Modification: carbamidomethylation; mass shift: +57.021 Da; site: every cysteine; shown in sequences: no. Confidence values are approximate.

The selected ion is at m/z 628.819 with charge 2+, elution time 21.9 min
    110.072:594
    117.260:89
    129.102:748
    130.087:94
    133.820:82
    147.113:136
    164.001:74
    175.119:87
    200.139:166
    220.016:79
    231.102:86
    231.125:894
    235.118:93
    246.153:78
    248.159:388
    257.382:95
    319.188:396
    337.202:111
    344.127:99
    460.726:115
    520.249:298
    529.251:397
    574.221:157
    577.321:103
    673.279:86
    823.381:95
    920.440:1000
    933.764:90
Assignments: 110.072 is immonium H | 129.102 is y1-H2O | 130.087 is y1-NH3 | 147.113 is y1 | 200.139 is b2 | 235.118 is HP internal | 248.159 is y2 | 319.188 is b3-H2O | 337.202 is b3 | 344.127 is PMD internal | 460.726 is y8^2 | 520.249 is y9-H2O^2 | 529.251 is y9^2 | 574.221 is PMDTE internal | 577.321 is y5 | 823.381 is y7 | 920.440 is y8
Candidate sequences:
  AKHPMDTEVTK - 99%
PTMs: none
Calculated mass: 1255.6231 Da
Backbone bonds with an ion: 6 of 10
Protein: AP-2 complex subunit alpha-2 (AP2A2, O94973)
Protein's organism: Homo sapiens
Stretches of unproven order: A1-K2, M5-D6, T7-V9

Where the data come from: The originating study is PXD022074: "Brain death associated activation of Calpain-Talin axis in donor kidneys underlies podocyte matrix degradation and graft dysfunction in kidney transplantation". This one is from Homo sapiens. Recorded for this sample: run type: fraction series; material: kidney cortex biopsy, pooled; fraction: gel slice 07. For digestion, trypsin was used. Acquisition was done on Q Exactive HF.